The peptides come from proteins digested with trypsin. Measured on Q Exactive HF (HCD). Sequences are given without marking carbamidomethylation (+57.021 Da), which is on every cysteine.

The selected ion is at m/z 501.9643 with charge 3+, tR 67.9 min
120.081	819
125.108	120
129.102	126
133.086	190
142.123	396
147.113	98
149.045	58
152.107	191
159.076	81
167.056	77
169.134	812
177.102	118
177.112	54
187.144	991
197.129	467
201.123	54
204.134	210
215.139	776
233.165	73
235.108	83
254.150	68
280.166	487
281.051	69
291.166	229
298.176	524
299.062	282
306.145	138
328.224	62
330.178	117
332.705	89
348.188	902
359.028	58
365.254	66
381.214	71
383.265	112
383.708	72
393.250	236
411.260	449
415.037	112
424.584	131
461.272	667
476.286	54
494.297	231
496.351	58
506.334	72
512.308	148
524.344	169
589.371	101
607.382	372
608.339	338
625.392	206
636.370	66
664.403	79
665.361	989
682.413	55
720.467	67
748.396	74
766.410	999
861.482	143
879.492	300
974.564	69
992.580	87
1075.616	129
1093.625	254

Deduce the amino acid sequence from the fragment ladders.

Charge 3+ and m/z 501.9643 put the neutral mass of the precursor at 1502.871 Da.

y series from the C-terminal end, starting value H2O + H+ (19.018):
y1 147.113: +128.095 = K
y2 204.134: +57.021 = G
y3 291.166: +87.032 = S
y4 348.188: +57.022 = G
y5 461.272: +113.084 = L/I
y6 608.339: +147.067 = F
y7 665.361: +57.022 = G
y8 766.410: +101.049 = T
y9 879.492: +113.082 = L/I
y10 992.580: +113.088 = L/I
y11 1093.625: +101.045 = T
MH+ minus the last y ion: 410.25 = an unresolved gap

b series | from N-terminus | start H+ (1.007):
b2 215.139: +214.132 = a mass that would fit L/I + T
b4 411.260: +196.121 = a mass that would fit P + V
b5 512.308: +101.048 = T
b6 625.392: +113.084 = L/I

Partial sequence: <214.132><196.121>TLLTGFLGSGK. L is written for L/I.

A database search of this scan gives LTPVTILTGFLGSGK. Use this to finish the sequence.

214.132 = LT (calculated 214.132)
196.121 = PV (calculated 196.121)
The peptide's calculated mass is 1502.871 Da.

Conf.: 99%
Peak identities: imm F at 120.081, y1-H2O at 129.102, y1 at 147.113, int. TG at 159.076, a2 at 187.144, b2-H2O at 197.129, int. VT at 201.123, y2 at 204.134, b2 at 215.139, int. TPV-H2O at 280.166, y3 at 291.166, int. TPV at 298.176, int. TGF at 306.145, int. TIL at 328.224, y4-H2O at 330.178, y4 at 348.188, a4 at 383.265, y8++ at 383.708, b4-H2O at 393.250, b4 at 411.260, y5 at 461.272, b5-H2O at 494.297, b5 at 512.308, int. PVTIL at 524.344, b6-H2O at 607.382, y6 at 608.339, b6 at 625.392, y13-H2O++ at 636.370, y7 at 665.361, b7-H2O at 720.467, y8-H2O at 748.396, y8 at 766.410, y9-H2O at 861.482, y9 at 879.492, y10-H2O at 974.564, y10 at 992.580, y11-H2O at 1075.616, y11 at 1093.625